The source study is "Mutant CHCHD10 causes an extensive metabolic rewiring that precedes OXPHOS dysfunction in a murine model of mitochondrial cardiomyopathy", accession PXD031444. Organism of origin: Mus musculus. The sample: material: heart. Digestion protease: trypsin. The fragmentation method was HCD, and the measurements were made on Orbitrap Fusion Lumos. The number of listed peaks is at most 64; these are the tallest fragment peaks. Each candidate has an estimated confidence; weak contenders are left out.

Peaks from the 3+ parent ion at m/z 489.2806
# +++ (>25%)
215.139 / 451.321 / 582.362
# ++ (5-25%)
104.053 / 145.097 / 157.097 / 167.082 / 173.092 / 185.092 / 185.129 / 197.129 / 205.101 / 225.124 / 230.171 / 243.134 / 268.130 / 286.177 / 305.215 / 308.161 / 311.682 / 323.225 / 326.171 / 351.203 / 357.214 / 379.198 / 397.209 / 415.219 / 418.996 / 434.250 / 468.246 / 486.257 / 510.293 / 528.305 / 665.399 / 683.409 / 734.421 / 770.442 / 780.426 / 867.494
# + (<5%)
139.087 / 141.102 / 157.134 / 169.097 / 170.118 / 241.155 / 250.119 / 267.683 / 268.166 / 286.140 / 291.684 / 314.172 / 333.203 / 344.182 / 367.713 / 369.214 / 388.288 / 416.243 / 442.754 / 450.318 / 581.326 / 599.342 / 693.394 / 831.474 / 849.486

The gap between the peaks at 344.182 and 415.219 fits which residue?
The match is alanine (A): gap 71.037, residue mass 71.037.

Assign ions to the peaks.
451.32	y(1) +K(tmtpro)
582.36	y(2) +M
291.68	y(2)^2+
683.41	y(3) +T
770.44	y(4) +S
867.49	y(5) +P
434.25	y(5)^2+
243.13	b(2) +EI
344.18	b(3) +T
415.22	b(4) +A
528.31	b(5) +L
599.34	b(6) +A
665.40	y(3)-H2O
333.20	y(3)-H2O^2+
849.49	y(5)-H2O
225.12	b(2)-H2O
326.17	b(3)-H2O
397.21	b(4)-H2O
510.29	b(5)-H2O
581.33	b(6)-H2O
215.14	a(2)
141.10	AP-CO internal
145.10	TA-CO internal
157.10	PS-CO internal
157.13	AL-CO internal
167.08	PS-H2O internal
169.10	AP internal
173.09	TA internal
185.09	PS internal
185.13	AL internal
268.13	PST-H2O internal
268.17	ITA-H2O internal
286.14	PST internal
286.18	ITA internal
357.21	TALA internal
369.21	LAPS internal
104.05	M immonium
305.22	intact tag

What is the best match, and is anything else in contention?
- EITALAPSTMK(tmtpro) (prob. 0.99)